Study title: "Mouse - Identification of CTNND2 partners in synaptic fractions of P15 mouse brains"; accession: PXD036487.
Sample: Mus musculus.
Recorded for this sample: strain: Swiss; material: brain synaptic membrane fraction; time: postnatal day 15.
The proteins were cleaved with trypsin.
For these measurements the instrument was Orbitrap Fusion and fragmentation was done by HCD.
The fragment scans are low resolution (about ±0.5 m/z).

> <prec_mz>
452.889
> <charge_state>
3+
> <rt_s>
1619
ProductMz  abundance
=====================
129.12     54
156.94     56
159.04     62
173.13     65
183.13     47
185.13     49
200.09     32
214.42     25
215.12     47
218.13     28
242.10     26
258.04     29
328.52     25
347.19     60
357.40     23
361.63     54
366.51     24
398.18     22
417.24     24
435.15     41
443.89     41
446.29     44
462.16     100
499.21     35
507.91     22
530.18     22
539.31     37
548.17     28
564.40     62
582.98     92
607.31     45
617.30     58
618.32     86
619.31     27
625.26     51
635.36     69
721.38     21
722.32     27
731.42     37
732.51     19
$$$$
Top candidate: YRDISPYDATR (prob. 0.99)
Calculated mass: 1355.6470 Da; Bonds covered: 6 of 10; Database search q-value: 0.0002; Protein: Tyrosine-protein phosphatase non-receptor type 4 (Ptpn4, Q9WU22); Organism: Mus musculus; Neutral mass: 1355.645 Da; Order not shown by the fragments: Y1-D3, A9-R11
Annotated peaks:
ion	m/z
b(3)++	218.13
y(2)-H2O+	258.04
y(3)+	347.19
y(6)++	361.63
b(6)++	366.51
b(3)-H2O+	417.24
b(3)+	435.15
y(4)+	462.16
b(4)-H2O+	530.18
b(4)+	548.17
y(5)+	625.26
b(5)+	635.36
y(6)+	722.32